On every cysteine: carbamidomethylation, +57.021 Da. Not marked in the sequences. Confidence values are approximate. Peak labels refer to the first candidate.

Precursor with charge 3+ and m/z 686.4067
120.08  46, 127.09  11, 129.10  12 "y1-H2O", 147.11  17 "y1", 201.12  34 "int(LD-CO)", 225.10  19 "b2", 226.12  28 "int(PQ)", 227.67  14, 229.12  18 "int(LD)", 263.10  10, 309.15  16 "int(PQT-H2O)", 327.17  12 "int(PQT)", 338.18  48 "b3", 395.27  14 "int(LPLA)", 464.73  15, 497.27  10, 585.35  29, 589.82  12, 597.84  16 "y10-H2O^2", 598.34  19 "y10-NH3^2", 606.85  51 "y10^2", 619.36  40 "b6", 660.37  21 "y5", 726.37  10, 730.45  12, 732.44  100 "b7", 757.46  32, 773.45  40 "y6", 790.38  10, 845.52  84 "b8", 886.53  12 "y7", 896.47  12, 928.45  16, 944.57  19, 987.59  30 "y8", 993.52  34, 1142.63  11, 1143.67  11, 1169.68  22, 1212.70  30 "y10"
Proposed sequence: SHLPLALLPQTLLDQK[+43.0058]VK
Conf.: 90%
PTMs: carbamylation on K16; Molecular formula: C94H161N25O26; Theoretical neutral mass: 2056.2045 Da; Mass error: -3.0 ppm; Backbone bonds with an ion: 10 of 17; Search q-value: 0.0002; Source protein: Sulfotransferase 1A3 (SULT1A3, P0DMM9); Order not fixed by the main ion series: S1-H2, P4-A6, P9-Q10, D14-V17

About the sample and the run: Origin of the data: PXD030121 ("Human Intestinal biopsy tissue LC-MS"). Sample species: Homo sapiens. Sample conditions: material: colon biopsy tissue; clinical group: severe ulcerative colitis; treatment: none (no infliximab history). The proteins were cleaved with trypsin. Fragmentation by HCD; spectra measured on Orbitrap Exploris 480.